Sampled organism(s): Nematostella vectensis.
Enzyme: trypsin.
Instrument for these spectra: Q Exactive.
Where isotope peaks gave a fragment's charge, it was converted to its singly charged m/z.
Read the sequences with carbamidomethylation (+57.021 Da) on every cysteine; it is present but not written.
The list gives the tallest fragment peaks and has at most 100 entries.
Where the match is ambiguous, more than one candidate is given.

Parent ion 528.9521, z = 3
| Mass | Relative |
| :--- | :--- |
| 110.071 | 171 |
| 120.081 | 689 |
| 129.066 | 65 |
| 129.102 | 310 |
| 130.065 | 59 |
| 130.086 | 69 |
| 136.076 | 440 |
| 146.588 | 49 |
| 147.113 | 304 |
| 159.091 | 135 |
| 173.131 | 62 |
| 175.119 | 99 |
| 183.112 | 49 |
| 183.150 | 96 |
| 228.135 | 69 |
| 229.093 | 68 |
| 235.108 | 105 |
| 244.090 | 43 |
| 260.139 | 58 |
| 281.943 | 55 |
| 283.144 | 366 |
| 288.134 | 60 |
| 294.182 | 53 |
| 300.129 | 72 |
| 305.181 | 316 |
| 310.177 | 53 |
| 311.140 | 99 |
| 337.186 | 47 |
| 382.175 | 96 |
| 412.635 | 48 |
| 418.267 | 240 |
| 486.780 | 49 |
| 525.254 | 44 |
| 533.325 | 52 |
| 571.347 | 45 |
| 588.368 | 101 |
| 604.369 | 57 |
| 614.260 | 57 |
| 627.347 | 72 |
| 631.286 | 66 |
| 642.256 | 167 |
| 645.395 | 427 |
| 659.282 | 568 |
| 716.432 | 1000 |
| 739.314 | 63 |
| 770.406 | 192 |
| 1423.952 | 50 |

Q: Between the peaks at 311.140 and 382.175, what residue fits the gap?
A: Observed 71.035, residue mass 71.037, matched to alanine (A).

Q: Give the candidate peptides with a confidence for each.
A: {"FYAYNPLAGGILTGK": "99%"}

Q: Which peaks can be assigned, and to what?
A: 147.113 is y1, 305.181 is y3, 418.267 is y4, 588.368 is y6, 645.395 is y7, 716.432 is y8, 311.140 is b2, 382.175 is b3, 659.282 is b5, 129.102 is y1-18, 130.086 is y1-17, 571.347 is y6-17, 642.256 is b5-17, 739.314 is b6-17, 283.144 is a2, 631.286 is a5, 129.066 is internal AG, 228.135 is internal GGI, 235.108 is internal YA, 120.081 is imm. F, 136.076 is imm. Y